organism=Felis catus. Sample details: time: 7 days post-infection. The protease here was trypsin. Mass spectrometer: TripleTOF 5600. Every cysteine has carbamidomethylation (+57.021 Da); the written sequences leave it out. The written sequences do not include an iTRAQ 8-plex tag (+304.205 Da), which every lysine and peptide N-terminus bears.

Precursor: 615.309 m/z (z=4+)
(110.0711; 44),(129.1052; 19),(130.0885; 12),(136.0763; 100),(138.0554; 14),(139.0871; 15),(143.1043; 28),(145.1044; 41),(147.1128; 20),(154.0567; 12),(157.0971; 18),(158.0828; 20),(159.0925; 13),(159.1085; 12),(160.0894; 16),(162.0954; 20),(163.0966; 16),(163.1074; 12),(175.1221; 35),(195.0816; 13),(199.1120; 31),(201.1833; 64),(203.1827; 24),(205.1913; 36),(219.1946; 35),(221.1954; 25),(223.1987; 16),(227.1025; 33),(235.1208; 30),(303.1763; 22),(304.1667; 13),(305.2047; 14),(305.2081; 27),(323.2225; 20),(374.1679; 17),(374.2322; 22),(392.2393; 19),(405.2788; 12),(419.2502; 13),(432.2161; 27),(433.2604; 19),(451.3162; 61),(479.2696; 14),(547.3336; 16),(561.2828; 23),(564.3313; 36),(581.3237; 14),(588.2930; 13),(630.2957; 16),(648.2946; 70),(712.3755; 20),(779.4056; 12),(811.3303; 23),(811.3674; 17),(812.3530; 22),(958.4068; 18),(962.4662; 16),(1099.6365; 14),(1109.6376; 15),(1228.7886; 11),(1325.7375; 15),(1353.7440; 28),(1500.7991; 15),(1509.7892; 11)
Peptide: SSESKPEFFYSEEQR
Confidence: very high, 99%
Mods: only the fixed ones
Chemical formula: C95[13C]14H164N26[15N]2O36
Calculated mass: 2457.2273 Da
Explained intensity: 29%
Backbone bonds with an ion: 10 of 14
Protein match: Scaffolding anchor of CK1 domain-containing protein (FAM83G, A0ABI7Y1F0)
Protein's organism: Felis catus
Observed mass: 2457.207 Da
Fragment assignments:
136.0763,imm Y
175.1221,y1
303.1763,y2
374.1679,internal-PEF
392.2393,b1
432.2161,y3
479.2696,b2
564.3313,b5^2
630.2957,y5-18
648.2946,y5
811.3674,y6
1109.6376,b5-18
1353.7440,b7
1500.7991,b8